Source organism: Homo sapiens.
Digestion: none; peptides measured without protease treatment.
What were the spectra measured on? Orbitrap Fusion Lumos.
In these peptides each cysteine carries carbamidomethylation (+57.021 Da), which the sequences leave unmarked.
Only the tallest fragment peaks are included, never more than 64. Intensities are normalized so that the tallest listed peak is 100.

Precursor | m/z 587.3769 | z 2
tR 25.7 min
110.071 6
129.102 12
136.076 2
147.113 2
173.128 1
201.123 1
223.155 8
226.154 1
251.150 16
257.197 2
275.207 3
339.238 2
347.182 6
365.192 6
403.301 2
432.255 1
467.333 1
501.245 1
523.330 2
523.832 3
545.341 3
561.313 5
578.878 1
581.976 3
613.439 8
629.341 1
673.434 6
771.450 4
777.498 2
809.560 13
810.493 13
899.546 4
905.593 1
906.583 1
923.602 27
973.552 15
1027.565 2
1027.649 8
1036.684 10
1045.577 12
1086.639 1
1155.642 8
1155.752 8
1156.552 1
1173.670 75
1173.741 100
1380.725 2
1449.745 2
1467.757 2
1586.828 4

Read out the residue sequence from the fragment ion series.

The precursor appears at m/z 587.3769 with charge 2+; its neutral mass is 1172.739 Da.

The y series goes from the C-terminus, and its starting value is water plus a proton (19.018):
y1 147.113: +128.095 = K
y2 275.207: +128.094 = K
y3 403.301: +128.094 = K
y5 613.439: +210.138 = perhaps L/I + P (order unknown)
y7 809.560: +196.121 = perhaps P + V (order unknown)
y8 923.602: +114.042 = N
y9 1036.684: +113.082 = L/I
Remaining mass between the last y ion and MH+: 137.06 = H

The b ladder begins at 1.007 (a proton) and is read from the N-terminus:
b2 251.150: +250.143 = perhaps H + L/I (order unknown)
b3 365.192: +114.042 = N
b5 561.313: +196.121 = perhaps P + V (order unknown)
b7 771.450: +210.137 = perhaps L/I + P (order unknown)
b8 899.546: +128.096 = K
b9 1027.649: +128.103 = K
End of the b ladder to MH+ - H2O: 128.09 = K

That gives HLN<196.121><210.137>KKK; these steps do not settle the rest. Any L could be I.

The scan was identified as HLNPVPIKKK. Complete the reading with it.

PV accounts for the 196.121 gap (calc. 196.121).
PI accounts for the 210.137 gap (calc. 210.137).
Peptide mass: 1172.739 Da (calculated).

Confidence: 99%
Peak annotations:
precursor+	1173.741
y8+	923.602
b2+	251.150
y7+	809.560
y1-H2O+	129.102
y9+	1036.684
b9+	1027.649
a2+	223.155
y5+	613.439
b3+	365.192
H immonium	110.071
b3-H2O+	347.182
b5+	561.313
b7+	771.450
b8+	899.546
y2+	275.207
internal-PIK	339.238
y2-H2O+	257.197
y1+	147.113
y3+	403.301
y8-NH3+	906.583
internal-PIKK	467.333
Likely interfering peptide: SLYHKLREK/2 at m/z 587.34, with b2+ 201.123, y3+ 432.255, b4+ 501.245, y4+ 545.341, b5+ 629.341, y5+ 673.434, y6+ 810.493, y7+ 973.552, b8+ 1027.565, y8+ 1086.639